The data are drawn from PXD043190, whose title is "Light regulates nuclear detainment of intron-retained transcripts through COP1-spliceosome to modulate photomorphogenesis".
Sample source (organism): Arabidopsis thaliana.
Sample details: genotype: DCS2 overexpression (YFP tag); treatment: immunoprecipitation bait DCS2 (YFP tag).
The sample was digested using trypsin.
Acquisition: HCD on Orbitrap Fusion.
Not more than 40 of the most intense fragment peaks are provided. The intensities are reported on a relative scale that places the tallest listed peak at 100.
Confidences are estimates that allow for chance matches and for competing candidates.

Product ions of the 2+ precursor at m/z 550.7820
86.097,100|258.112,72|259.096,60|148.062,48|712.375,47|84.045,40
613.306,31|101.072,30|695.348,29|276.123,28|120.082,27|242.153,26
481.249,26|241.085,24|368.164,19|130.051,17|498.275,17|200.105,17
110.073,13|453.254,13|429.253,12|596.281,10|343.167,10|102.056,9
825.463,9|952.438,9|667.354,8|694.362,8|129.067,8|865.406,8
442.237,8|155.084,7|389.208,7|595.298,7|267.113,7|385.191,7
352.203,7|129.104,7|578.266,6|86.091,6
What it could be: {"AGAANLDVIQE": 0.99}
Modified residues: none | Monoisotopic mass: 1099.5510 Da | Precursor error: -1.4 ppm | Intensity explained: 82% | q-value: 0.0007 | Observed mass: 1099.549 Da | Order not fixed by the main ion series: A1-G2, A4-N5
Identified fragments:
148.062  y1
276.123  y2
389.208  y3
129.067  b2
200.105  b3
385.191  b5
498.275  b6
613.306  b7
712.375  b8
825.463  b9
130.051  y1-H2O
258.112  y2-H2O
259.096  y2-NH3
368.164  b5-NH3
481.249  b6-NH3
595.298  b7-H2O
596.281  b7-NH3
694.362  b8-H2O
695.348  b8-NH3
101.072  a2
242.153  internal-IQ
343.167  internal-NLD
442.237  internal-NLDV
84.045  immonium E-H2O
86.097  immonium L/I
102.056  immonium E